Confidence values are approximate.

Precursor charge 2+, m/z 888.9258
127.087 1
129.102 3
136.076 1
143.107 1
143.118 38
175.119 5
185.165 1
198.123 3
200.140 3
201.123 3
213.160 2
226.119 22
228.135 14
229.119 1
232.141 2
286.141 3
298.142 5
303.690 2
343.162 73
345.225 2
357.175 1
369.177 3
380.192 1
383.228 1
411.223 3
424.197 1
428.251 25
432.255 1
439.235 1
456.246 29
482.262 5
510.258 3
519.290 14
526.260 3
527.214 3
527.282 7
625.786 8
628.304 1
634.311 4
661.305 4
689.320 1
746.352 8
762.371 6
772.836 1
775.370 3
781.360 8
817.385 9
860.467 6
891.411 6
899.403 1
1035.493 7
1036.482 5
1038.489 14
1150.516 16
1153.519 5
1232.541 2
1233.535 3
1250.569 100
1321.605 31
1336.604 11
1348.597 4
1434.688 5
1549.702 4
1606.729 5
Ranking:
- (+57.02)-LGDIAPDFEQDSSLGR: more likely than not, 80%
Measured neutral mass: 1775.837 Da
What each peak is: [(143.12, "a1+"), (175.12, "y1+"), (200.14, "a2+"), (201.12, "internal SL"), (228.14, "b2+"), (229.12, "internal DI"), (232.14, "y2+"), (286.14, "internal GDI"), (343.16, "b3+"), (345.23, "y3+"), (357.18, "internal GDIA"), (428.25, "a4+"), (432.26, "y4+"), (456.25, "b4+"), (519.29, "y5+"), (527.28, "b5+"), (625.79, "y11++"), (634.31, "y6+"), (661.31, "y12++"), (762.37, "y7+"), (775.37, "y14++"), (891.41, "y8+"), (1038.49, "y9+"), (1153.52, "y10+"), (1233.54, "y11-NH3+"), (1250.57, "y11+"), (1321.61, "y12+"), (1434.69, "y13+"), (1549.70, "y14+"), (1606.73, "y15+")]

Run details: Sampled organism(s): Burkholderia sp. H5.7(2011). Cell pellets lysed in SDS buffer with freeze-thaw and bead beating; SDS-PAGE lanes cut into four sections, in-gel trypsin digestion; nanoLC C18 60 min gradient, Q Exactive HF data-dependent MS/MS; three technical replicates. Sample conditions: strain: SRS-46; genome: SAMN08567954; material: cells; treatment: uranyl nitrate; dose: 1000 µM uranium; time: 1 day; medium: 4 M medium with 0.04% yeast extract. The protease used was trypsin.